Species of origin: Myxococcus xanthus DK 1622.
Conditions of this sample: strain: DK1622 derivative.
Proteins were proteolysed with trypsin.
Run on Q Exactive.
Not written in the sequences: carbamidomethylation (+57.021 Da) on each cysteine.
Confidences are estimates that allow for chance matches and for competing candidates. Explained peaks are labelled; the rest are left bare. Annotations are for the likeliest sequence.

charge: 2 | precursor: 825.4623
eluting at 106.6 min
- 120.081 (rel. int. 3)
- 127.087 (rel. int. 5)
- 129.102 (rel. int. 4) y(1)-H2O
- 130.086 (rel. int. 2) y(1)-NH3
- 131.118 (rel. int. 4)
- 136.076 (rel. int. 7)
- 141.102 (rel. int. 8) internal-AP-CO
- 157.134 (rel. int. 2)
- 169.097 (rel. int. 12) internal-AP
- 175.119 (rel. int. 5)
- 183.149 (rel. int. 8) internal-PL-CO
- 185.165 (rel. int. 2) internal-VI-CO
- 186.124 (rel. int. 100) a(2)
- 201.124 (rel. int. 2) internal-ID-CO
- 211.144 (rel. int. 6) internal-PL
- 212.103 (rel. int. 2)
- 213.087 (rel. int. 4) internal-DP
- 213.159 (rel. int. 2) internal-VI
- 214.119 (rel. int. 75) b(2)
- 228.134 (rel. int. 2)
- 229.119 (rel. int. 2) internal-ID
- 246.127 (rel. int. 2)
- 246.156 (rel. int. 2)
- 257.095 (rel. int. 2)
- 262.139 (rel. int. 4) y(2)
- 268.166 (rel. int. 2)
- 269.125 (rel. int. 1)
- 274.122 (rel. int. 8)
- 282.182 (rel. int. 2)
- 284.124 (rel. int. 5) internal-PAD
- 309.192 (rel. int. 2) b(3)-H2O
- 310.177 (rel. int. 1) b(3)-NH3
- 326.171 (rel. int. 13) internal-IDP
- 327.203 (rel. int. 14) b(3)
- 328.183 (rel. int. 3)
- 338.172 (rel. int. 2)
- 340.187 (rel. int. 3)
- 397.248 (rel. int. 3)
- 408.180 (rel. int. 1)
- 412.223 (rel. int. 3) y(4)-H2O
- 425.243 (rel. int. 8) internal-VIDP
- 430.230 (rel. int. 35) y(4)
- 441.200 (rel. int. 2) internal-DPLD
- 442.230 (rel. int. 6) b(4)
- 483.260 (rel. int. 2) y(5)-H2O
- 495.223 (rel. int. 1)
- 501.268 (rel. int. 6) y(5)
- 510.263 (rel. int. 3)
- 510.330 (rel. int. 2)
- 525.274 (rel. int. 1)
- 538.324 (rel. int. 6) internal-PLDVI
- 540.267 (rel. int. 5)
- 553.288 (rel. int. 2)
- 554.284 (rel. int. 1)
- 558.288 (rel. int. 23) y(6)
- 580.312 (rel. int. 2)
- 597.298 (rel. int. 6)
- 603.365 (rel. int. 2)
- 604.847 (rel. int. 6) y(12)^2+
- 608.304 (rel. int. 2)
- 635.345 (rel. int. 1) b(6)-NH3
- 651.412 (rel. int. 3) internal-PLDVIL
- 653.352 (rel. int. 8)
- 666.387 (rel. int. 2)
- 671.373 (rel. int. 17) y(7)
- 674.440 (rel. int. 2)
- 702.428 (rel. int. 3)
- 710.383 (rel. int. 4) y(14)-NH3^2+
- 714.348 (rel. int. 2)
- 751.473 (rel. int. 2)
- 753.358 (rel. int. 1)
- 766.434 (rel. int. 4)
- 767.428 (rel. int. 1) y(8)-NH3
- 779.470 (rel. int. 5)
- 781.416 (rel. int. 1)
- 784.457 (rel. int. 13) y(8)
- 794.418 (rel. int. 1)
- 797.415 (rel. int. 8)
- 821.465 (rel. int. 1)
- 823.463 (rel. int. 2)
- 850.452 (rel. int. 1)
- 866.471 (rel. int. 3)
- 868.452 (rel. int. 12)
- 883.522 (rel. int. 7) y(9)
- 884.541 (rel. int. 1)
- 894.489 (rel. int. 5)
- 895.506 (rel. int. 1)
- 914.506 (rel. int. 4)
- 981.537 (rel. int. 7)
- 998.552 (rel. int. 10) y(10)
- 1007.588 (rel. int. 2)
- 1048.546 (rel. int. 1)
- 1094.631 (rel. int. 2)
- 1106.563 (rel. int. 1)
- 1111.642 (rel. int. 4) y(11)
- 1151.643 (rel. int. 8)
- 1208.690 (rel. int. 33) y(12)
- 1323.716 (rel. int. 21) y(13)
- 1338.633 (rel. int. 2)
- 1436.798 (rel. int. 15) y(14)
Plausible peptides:
  NVIDPLDVILGAPADK, firm
Modifications: none; Backbone bonds with an ion: 12 of 15; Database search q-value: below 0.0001; Protein's organism: Myxococcus xanthus; Neutral mass: 1648.910 Da
Further peaks fit a co-eluting peptide: ICPIETPEGPNIGLIASLSTYAR (3+), giving 175.119 y(1); 246.156 y(2); 274.122 b(2); 597.298 y(5); 714.348 b(6); 797.415 y(7); 868.452 y(8); 981.537 y(9); 1151.643 y(11)